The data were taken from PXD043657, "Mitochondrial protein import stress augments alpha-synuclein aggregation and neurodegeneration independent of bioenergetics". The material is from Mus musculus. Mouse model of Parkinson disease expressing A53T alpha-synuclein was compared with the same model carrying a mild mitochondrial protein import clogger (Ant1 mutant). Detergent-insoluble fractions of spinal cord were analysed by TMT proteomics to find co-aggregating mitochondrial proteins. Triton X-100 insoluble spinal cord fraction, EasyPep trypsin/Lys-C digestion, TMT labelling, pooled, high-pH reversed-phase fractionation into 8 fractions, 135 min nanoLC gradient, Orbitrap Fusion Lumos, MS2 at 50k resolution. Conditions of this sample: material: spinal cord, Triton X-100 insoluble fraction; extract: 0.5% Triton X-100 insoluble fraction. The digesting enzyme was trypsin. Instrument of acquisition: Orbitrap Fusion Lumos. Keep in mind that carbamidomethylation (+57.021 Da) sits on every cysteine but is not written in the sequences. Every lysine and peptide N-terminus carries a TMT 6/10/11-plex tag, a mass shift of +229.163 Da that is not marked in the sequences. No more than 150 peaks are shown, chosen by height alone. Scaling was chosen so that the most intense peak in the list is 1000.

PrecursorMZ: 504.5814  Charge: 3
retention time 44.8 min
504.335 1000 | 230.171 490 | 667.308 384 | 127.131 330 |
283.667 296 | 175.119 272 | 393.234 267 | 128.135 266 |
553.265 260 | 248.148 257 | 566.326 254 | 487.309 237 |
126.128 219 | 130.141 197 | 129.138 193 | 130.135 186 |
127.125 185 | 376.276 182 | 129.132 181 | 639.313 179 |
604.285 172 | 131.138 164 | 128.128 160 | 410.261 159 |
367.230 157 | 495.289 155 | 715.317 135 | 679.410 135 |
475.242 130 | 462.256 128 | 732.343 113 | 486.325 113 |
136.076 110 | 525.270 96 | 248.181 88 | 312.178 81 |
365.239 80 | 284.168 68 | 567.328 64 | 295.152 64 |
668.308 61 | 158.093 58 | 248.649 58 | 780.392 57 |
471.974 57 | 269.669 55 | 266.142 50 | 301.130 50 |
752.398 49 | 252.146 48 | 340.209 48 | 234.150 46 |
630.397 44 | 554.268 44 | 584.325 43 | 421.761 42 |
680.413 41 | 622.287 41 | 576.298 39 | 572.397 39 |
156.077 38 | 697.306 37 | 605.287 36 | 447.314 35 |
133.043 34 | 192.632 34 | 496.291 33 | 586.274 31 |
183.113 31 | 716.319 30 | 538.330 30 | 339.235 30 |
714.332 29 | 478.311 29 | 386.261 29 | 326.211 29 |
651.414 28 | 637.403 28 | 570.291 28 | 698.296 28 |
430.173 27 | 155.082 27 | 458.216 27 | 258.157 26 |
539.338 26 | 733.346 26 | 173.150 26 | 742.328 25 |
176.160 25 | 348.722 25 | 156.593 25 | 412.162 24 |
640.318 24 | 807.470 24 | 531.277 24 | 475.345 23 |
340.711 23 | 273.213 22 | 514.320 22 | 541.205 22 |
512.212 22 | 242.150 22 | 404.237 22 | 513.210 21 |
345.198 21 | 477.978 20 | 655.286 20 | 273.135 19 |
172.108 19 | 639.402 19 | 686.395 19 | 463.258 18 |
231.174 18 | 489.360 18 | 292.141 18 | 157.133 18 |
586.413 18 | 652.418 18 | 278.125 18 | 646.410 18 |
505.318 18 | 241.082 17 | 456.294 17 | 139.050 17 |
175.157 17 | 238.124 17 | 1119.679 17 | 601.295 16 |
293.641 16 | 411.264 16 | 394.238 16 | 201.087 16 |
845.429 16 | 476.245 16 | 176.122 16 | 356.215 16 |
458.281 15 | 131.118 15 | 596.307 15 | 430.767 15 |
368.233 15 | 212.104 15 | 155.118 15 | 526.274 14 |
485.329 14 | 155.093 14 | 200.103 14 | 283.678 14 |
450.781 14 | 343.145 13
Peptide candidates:
1. YCNLQEYHR (99%)
Modified residues: only the fixed ones
Elemental formula: C63[13C]4H99N18[15N]O19S
Theoretical neutral mass: 1510.7190 Da
Mass error: +2.2 ppm
Backbone bonds with an ion: 8 of 8
Labelled peaks: intact tag 230.171, b3 667.308, reporter 127.131, y1 175.119, b1 393.234, reporter 128.135, b2 553.265, reporter 126.128, reporter 130.141, reporter 129.138, reporter 130.135, reporter 127.125, reporter 129.132, a3 639.313, y4 604.285, reporter 131.138, reporter 128.128, y5-NH3 715.317, y3 475.242, y5 732.343, Imm-Y 136.076, a2 525.270, y2 312.178, a1 365.239, y2-NH3 295.152, b3 iso1 668.308, y1-NH3 158.093, b4 780.392, a4 752.398, b2 iso1 554.268, y4 iso1 605.287, Imm-C(cam) 133.043, y4-H2O 586.274, y5-NH3 iso1 716.319, y5-H2O 714.332, internal-EYH 430.173, y3-NH3 458.216, y5 iso1 733.346, y2(2+) 156.593, internal-EYH-H2O 412.162, a3 iso1 640.318, intact tag iso1 231.174, y3(2+) 238.124, y4-H2O(2+) 293.641, b1 iso1 394.238, y6 845.429, y3 iso1 476.245, y1 iso1 176.122, a2 iso1 526.274